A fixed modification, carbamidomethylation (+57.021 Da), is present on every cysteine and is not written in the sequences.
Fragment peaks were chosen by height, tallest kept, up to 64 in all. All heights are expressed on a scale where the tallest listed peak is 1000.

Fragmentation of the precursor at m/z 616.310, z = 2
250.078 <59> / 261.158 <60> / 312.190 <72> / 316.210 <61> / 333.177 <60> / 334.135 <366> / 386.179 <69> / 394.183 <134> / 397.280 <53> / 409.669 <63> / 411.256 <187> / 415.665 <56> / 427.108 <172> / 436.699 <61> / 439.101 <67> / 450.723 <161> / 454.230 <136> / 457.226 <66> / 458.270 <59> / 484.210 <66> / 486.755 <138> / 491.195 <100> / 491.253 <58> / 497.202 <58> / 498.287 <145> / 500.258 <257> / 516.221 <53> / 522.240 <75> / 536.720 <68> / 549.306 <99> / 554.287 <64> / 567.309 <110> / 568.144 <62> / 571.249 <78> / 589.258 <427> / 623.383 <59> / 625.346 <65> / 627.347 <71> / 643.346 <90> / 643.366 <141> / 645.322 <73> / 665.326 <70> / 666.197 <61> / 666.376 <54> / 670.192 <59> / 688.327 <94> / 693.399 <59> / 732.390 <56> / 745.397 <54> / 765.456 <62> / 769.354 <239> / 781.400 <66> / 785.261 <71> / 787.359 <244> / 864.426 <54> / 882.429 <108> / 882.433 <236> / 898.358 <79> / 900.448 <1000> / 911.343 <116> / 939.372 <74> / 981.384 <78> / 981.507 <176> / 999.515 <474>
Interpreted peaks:
* 312.190 = internal PTL
* 334.135 = b3
* 411.256 = internal PTLV
* 454.230 = internal PASPT
* 484.210 = b5-H2O
* 567.309 = internal PASPTL
* 571.249 = b6-H2O
* 589.258 = b6
* 625.346 = y6-H2O
* 643.366 = y6
* 769.354 = b8-H2O
* 787.359 = b8
* 882.433 = b9-H2O
* 900.448 = b9
* 981.507 = b10-H2O
* 999.515 = b10
Candidate peptides:
1) FADPASPTLVVD	85%
Modified residues: none; Calculated mass: 1230.6132 Da; Protein match: Beta sliding clamp (dnaN, B8GXP6); Position in protein: 346-357; Protein's organism: Caulobacter vibrioides; Precursor neutral mass: 1230.605 Da; Cleavage: one end was not made by the enzyme

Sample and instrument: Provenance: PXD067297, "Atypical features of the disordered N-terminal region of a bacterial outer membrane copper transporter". The sample was sourced from Caulobacter vibrioides NA1000. Recorded for this sample: strain: NA1000; medium: PYE. Cleaved with trypsin. Mass spectrometer: timsTOF Pro.